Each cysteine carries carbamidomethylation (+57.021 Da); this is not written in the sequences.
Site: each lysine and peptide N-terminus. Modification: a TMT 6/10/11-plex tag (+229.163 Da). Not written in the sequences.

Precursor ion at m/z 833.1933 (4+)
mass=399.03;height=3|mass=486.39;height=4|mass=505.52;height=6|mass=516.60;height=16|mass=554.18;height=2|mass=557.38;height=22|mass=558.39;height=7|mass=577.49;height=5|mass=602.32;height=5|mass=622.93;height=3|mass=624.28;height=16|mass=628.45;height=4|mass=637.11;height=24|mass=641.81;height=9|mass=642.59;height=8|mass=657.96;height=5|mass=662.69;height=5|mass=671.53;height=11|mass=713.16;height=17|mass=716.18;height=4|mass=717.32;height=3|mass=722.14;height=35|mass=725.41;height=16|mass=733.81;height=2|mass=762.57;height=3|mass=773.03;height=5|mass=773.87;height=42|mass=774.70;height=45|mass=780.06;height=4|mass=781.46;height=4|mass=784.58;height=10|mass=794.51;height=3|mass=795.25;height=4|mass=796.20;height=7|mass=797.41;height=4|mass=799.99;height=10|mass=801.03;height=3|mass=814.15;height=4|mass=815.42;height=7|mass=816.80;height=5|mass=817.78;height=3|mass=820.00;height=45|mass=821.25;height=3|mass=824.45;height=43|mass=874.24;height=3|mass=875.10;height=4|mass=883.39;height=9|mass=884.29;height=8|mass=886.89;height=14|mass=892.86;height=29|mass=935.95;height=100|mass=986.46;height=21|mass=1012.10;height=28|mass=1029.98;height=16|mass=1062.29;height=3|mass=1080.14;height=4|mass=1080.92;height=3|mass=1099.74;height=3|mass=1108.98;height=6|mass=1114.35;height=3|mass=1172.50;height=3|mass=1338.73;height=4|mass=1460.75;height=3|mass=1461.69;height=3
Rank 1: NAAAPAASSGSGTSTPLIPS[Phospho]PKPEPEK (very high, 99%)
Mods: phosphorylation on S20
Formula: C134[13C]12H241N33[15N]3O49P
Calculated monoisotopic mass: 3328.7524 Da
Matched intensity: 48%
From protein: Zinc finger homeobox protein 4 (ZFHX4, Q86UP3)
Observed mass: 3328.744 Da
Residues the ladder does not order: N1-A3, P5-A6, A7-S8, S9-G12, P16-I18, P19-S20, P21-E24, P25-K27
Annotated peaks:
y12++	935.95
y9++	773.87
b15-H2O++	722.14
b18++ or y22+++	892.86
b13++	637.11
b4	557.38
y13++	986.46
y14++	1029.98
b6	725.41
b14-H2O++	671.53
y7++	641.81
b8	883.39
b4 isotope	558.39
y3	602.32
b3	486.39
y15++	1080.14
b15 isotope	1461.69
b15	1460.75

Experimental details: Sample source (organism): Homo sapiens. The sample: strain: HEK293T; material: cells; extract: phosphopeptide enrichment (Fe-NTA); fraction: 6. Enzyme used for proteolysis: trypsin. These are CID spectra acquired on Orbitrap Fusion Lumos. Fragment tolerance: 0.5 m/z.